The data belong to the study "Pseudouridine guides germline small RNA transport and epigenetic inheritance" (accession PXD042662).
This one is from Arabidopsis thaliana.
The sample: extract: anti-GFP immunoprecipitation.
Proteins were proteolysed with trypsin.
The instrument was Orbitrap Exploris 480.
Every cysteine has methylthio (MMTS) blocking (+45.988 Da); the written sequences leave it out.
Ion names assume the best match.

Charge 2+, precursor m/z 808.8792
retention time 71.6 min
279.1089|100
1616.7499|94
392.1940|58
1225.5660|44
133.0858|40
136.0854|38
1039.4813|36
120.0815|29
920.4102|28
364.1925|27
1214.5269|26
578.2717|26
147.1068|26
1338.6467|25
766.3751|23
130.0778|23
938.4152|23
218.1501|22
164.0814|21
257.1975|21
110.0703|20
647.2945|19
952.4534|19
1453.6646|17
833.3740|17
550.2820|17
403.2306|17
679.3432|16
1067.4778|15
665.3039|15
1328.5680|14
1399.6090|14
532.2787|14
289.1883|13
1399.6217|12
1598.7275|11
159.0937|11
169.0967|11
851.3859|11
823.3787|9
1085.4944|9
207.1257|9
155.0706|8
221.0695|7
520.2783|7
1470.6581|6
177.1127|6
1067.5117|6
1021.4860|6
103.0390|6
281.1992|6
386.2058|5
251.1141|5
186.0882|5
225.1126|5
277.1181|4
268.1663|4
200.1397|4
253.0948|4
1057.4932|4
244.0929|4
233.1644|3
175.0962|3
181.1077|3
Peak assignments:
218.1501	y2 +AK
289.1883	y3 +A
403.2306	y4 +N
532.2787	y5 +E
679.3432	y6 +F
766.3751	y7 +S
952.4534	y8 +W
1039.4813	y9 +S
1225.5660	y10 +W
1338.6467	y11 +I
1453.6646	y12 +D
164.0814	b1 +(+26.02)-H
279.1089	b2 +D
392.1940	b3 +I
578.2717	b4 +W
665.3039	b5 +S
851.3859	b6 +W
938.4152	b7 +S
1085.4944	b8 +F
1214.5269	b9 +E
1328.5680	b10 +N
1399.6090	b11 +A
1470.6581	b12 +A
200.1397	y2-H2O
386.2058	y4-NH3
1021.4860	y9-H2O
647.2945	b5-H2O
833.3740	b6-H2O
920.4102	b7-H2O
1067.4778	b8-H2O
136.0854	a1
251.1141	a2
550.2820	a4
1057.4932	a8
1616.7499	prec
186.0882	NA internal
244.0929	EN internal
277.1181	FE internal
110.0703	imm(H)
120.0815	imm(F)
159.0937	imm(W)
Best candidate: (+26.02)-HDIWSWSFENAAK
Certainty: 85%
Close rivals: something unlisted 15%
Backbone bonds with an ion: 12 of 12
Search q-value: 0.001
Stretches of unproven order: none